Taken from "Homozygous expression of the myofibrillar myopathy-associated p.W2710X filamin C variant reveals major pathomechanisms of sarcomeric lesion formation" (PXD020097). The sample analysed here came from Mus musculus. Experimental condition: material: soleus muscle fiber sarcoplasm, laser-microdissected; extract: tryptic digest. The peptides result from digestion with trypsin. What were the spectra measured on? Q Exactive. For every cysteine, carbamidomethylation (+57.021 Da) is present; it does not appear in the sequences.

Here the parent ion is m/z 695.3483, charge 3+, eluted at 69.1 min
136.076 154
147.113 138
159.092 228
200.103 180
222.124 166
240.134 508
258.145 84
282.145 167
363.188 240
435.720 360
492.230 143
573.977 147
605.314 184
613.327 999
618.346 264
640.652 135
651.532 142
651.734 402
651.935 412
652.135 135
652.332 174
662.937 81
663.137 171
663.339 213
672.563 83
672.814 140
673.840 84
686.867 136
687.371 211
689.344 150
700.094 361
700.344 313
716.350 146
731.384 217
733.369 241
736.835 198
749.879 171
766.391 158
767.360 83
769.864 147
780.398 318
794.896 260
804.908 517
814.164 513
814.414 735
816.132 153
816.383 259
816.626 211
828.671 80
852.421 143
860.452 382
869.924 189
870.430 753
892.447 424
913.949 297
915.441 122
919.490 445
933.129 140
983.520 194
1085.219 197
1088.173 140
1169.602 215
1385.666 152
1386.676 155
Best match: EKAQELSEWIHQLESEK
Probability: 99%
Theoretical neutral mass: 2083.0222 Da
Share of listed intensity explained: 32%
Bonds covered: 12 of 16
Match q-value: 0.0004
Taxon: Mus musculus
Precursor neutral mass: 2083.023 Da
Residues the ladder does not order: A3-E5, S7-E8, S15-E16
Assignments: 870.430 y7, 240.134 b2-18, 435.720 y7^2+, 913.949 y15^2+, 733.369 y6, 363.188 y3, 159.092 W immonium, 1169.602 y9, 983.520 y8, 869.924 y14-17^2+, 605.314 y5, 652.332 y16^3+, 749.879 y12^2+, 1386.676 y11 iso1, 1385.666 y11, 689.344 p-18^3+, 716.350 y6-17, 492.230 y4, 852.421 y7-18, 147.113 y1, 915.441 b8, 258.145 b2